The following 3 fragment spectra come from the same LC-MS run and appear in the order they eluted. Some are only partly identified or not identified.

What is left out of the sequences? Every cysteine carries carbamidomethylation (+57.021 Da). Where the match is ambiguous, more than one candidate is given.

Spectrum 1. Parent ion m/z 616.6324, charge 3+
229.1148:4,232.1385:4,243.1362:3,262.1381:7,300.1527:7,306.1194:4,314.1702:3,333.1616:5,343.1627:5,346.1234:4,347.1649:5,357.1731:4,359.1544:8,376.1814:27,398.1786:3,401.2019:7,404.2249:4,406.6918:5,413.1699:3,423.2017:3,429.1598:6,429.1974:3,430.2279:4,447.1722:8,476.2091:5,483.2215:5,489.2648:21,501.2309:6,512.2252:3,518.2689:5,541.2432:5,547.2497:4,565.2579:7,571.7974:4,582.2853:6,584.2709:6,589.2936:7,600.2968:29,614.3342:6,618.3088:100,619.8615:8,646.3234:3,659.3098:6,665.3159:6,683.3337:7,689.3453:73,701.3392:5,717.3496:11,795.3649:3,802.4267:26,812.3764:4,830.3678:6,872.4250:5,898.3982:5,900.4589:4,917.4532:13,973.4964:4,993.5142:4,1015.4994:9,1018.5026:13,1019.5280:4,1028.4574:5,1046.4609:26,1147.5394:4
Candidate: [Acetyl]-EKSNVTETDIAEINDK
Confidence: 80%
Competing matches: another sequence or form (confidence 20%)
Assignments:
| m/z | ion |
|---|---|
| 262.14 | y2 |
| 300.15 | b2 |
| 314.17 | internal-IAE |
| 343.16 | internal-IND |
| 346.12 | internal-ETD |
| 357.17 | internal-EIN |
| 359.15 | y3-NH3 |
| 376.18 | y3 |
| 401.20 | internal-TDIA |
| 406.69 | b7-H2O++ |
| 429.20 | internal-DIAE |
| 447.17 | internal-TETD |
| 483.22 | b4-H2O |
| 489.26 | y4 |
| 501.23 | b4 |
| 582.29 | b5-H2O |
| 600.30 | b5 |
| 618.31 | y5 |
| 683.33 | b6-H2O |
| 689.35 | y6 |
| 701.34 | b6 |
| 802.43 | y7 |
| 812.38 | b7-H2O |
| 917.45 | y8 |
| 1018.50 | y9 |
| 1028.46 | b9-H2O |
| 1046.46 | b9 |
| 1147.54 | y10 |

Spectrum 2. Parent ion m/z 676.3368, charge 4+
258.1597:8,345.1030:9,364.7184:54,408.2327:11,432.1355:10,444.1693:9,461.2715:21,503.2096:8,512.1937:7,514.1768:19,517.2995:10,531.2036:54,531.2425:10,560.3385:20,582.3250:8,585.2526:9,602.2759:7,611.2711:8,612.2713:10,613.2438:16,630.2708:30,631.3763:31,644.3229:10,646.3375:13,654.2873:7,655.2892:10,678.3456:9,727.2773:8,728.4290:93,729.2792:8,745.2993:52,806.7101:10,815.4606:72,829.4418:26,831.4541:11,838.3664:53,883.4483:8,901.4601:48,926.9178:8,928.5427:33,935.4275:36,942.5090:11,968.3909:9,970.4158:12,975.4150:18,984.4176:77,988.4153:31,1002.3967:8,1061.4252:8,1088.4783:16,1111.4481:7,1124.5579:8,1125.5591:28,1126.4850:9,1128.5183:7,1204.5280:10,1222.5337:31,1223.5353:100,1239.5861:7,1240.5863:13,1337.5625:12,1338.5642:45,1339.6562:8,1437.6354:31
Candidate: unidentified

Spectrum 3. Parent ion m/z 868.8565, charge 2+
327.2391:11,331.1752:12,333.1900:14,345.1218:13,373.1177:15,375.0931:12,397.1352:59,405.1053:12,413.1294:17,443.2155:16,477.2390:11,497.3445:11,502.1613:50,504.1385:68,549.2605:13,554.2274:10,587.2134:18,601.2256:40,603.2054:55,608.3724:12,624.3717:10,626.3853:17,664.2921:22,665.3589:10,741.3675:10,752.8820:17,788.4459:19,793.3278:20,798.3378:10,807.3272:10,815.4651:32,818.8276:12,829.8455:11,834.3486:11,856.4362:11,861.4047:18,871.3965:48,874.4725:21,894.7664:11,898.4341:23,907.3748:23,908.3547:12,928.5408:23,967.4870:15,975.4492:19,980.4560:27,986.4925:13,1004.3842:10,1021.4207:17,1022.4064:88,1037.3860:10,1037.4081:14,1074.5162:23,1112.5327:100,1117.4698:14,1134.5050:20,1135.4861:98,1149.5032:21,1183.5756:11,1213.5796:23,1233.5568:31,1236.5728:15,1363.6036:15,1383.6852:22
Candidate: [Acetyl]-DGCEVINNEDSEWK
Confidence: 90%
Competing matches: none close
Chemical formula: C71H105N19O30S
Intensity explained: 22%
Assignments:
| m/z | ion |
|---|---|
| 333.19 | y2 |
| 375.09 | b3 |
| 504.14 | b4 |
| 549.26 | y4 |
| 603.21 | b5 |
| 664.29 | y5 |
| 793.33 | y6 |
| 907.37 | y7 |
| 1004.38 | y8-NH3 |
| 1021.42 | y8 |
| 1117.47 | y9-NH3 |
| 1134.51 | y9 |
| 1233.56 | y10 |

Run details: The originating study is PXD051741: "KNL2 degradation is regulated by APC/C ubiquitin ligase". The sample was prepared from Arabidopsis thaliana. The study asks how the kinetochore protein KNL2 is degraded in Arabidopsis and tests the role of the APC/C ubiquitin ligase. Tagged KNL2 was affinity-purified from Arabidopsis suspension cells, and the co-purified proteins were identified by gel-based LC-MS/MS to find interaction partners, including ubiquitin-pathway proteins. Conditions of this sample: extract: IgG bead affinity purification, in-gel tryptic digest. The protease here was trypsin. The instrument in this experiment was maXis.